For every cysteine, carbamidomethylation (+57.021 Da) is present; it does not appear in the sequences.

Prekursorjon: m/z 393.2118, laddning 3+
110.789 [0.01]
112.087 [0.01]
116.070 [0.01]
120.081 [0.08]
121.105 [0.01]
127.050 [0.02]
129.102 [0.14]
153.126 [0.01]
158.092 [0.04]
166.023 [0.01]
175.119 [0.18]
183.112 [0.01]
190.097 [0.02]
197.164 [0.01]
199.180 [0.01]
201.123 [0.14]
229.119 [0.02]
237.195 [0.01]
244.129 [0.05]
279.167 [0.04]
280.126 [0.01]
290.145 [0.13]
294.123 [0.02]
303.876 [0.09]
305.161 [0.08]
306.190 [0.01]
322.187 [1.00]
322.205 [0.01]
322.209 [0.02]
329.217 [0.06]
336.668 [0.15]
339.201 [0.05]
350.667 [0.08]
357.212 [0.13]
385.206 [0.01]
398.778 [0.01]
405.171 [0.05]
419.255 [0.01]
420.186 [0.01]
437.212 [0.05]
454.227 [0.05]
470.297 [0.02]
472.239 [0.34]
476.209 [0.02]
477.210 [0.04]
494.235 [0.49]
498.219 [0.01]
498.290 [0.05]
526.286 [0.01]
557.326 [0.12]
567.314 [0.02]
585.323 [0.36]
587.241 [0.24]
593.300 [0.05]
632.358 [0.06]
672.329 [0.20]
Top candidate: DLKDIVGDFR (prob. 99%)
Formula: C52H84N14O17 | Calculated mass: 1176.6139 Da | Cleavages seen: 8 of 9 | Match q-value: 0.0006 | Protein's organism: Homo sapiens | Neutral mass: 1176.614 Da
Identified fragments:
Imm-R-NH3 112.087
Imm-F 120.081
y1-NH3 158.092
y1 175.119
a2 201.123
b2 229.119
int. KD 244.129
y2-NH3 305.161
y2 322.187
a3 329.217
b3-H2O 339.201
b3 357.212
int. DIVG 385.206
y3-NH3 420.186
y3 437.212
b4-H2O 454.227
int. LKDI 470.297
b4 472.239
y4-NH3 477.210
y4 494.235
a5 557.326
b5-H2O 567.314
b5 585.323
y5 593.300

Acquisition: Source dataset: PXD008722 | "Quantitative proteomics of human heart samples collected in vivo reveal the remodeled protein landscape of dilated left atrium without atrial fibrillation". Species sampled: Homo sapiens. The sample: material: right atrium biopsy; clinical group: mitral valve regurgitation; fraction: 3. The protease here was trypsin. Measured on Q Exactive (HCD).